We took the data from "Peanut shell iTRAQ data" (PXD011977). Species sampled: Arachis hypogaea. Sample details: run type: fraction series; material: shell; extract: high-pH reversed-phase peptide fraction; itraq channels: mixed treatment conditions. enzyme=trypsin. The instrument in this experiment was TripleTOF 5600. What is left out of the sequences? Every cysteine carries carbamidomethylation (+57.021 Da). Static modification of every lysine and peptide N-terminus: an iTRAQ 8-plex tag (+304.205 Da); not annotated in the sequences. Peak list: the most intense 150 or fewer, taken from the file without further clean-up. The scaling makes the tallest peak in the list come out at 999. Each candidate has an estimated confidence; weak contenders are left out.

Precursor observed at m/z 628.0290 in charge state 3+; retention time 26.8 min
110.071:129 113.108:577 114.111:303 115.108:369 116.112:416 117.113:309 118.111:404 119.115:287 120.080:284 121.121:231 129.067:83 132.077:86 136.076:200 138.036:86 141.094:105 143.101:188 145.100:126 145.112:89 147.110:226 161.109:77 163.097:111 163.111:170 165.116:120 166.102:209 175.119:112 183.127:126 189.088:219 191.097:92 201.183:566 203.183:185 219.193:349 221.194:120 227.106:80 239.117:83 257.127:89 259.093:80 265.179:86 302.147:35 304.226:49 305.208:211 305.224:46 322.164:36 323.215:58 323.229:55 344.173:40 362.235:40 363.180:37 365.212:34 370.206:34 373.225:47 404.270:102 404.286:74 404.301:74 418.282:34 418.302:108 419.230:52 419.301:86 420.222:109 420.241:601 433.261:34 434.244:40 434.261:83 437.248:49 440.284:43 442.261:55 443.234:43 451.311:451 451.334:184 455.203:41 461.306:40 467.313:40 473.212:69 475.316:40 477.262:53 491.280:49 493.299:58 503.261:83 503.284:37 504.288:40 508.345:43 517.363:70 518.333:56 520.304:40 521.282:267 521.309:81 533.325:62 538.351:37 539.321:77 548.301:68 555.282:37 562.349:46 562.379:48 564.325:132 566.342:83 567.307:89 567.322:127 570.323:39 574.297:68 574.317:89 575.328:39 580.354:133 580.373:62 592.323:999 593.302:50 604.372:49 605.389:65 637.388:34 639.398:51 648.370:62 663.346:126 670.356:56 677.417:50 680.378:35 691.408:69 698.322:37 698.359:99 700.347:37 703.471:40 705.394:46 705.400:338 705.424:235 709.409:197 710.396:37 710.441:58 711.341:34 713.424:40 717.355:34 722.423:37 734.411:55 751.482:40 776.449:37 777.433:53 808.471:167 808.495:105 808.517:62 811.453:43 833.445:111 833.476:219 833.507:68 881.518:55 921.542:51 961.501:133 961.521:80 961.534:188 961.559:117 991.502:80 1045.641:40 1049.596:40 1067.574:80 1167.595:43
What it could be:
1. DTAIQQIVEEK, firm
PTMs: only the fixed ones
Monoisotopic mass: 1881.0669 Da
Mass error: -0.9 ppm
Bonds covered: 10 of 10
Measured neutral mass: 1881.065 Da
Peak assignments: 451.311 -> y(1), 580.354 -> y(2), 709.409 -> y(3), 808.471 -> y(4), 921.542 -> y(5), 1049.596 -> y(6), 420.241 -> b(1), 521.282 -> b(2), 592.323 -> b(3), 705.400 -> b(4), 833.476 -> b(5), 961.521 -> b(6), 562.349 -> y(2)-H2O, 574.317 -> b(3)-H2O, 493.299 -> a(2), 564.325 -> a(3), 370.206 -> int. IQQ, 113.108 -> reporter, 114.111 -> reporter, 115.108 -> reporter, 116.112 -> reporter, 117.113 -> reporter, 118.111 -> reporter, 119.115 -> reporter, 121.121 -> reporter